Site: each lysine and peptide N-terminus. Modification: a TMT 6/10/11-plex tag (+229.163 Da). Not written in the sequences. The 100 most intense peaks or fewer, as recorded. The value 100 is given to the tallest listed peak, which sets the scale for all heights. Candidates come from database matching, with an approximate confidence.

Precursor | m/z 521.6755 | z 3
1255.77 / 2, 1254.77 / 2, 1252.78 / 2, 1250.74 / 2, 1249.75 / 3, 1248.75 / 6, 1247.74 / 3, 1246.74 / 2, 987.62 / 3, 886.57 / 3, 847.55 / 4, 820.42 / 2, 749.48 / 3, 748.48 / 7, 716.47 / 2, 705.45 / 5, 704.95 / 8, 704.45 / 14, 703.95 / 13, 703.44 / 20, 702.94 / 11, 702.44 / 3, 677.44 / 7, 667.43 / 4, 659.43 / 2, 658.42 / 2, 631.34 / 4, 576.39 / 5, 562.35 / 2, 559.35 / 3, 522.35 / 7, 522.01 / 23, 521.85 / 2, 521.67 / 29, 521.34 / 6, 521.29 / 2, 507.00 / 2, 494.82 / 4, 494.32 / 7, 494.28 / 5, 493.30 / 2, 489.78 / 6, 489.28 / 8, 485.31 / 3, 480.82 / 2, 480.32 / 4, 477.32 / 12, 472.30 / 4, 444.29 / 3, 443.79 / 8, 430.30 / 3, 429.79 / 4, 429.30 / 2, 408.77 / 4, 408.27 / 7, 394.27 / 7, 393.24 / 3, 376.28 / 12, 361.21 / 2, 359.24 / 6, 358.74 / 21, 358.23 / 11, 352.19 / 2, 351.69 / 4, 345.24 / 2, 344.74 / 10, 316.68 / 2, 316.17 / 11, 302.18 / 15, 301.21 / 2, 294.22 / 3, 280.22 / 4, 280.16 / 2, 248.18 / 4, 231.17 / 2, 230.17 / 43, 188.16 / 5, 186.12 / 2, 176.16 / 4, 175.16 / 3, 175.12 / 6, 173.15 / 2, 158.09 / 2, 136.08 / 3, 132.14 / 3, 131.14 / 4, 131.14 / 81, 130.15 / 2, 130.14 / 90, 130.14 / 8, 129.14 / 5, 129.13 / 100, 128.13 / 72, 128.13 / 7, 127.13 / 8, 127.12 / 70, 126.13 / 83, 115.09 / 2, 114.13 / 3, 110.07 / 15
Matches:
1. KEVATVTK (confidence 99%)
Modified residues: only the fixed ones
Formula: C62[13C]12H130N13[15N]3O19
Calculated mass: 1562.0012 Da
Precursor mass error: +2.2 ppm
Protein match: DNA-directed RNA polymerase III subunit RPC5 (POLR3E, Q9NVU0)
Observed mass: 1562.005 Da
Peak labels: y1 (376.28) | y2 (477.32) | y3 (576.39) | y4 (677.44) | y5 (748.48) | y6 (847.55) | b1^2 (294.22) | b2 (716.47) | b2^2 (358.74) | b3^2 (408.27) | b4 (886.57) | b4^2 (443.79) | b5 (987.62) | y4-H2O (659.43) | b5-H2O^2 (485.31) | parent^3 (521.67) | cleaved tag (230.17) | tag reporter (126.13) | tag reporter (127.12) | tag reporter (127.13) | tag reporter (128.13) | tag reporter (128.13) | tag reporter (129.13) | tag reporter (129.14) | tag reporter (130.14) | tag reporter (130.14) | tag reporter (130.15) | tag reporter (131.14) | tag reporter (131.14) | tag reporter M+1 (132.14) | cleaved tag M+1 (231.17) | b2^2 M+1 (359.24) | b3^2 M+1 (408.77) | b4^2 M+1 (444.29) | parent^3 M+1 (522.01) | parent^3 M+2 (522.35) | y5 M+1 (749.48)

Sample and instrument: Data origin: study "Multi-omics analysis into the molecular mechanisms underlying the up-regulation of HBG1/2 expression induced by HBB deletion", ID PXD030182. Material from Homo sapiens was analysed. Experimental condition: strain: HUDEP2; material: cells; mixed conditions: wild type and HBB knockout. Cleavage enzyme: trypsin. These are HCD spectra acquired on LTQ Orbitrap.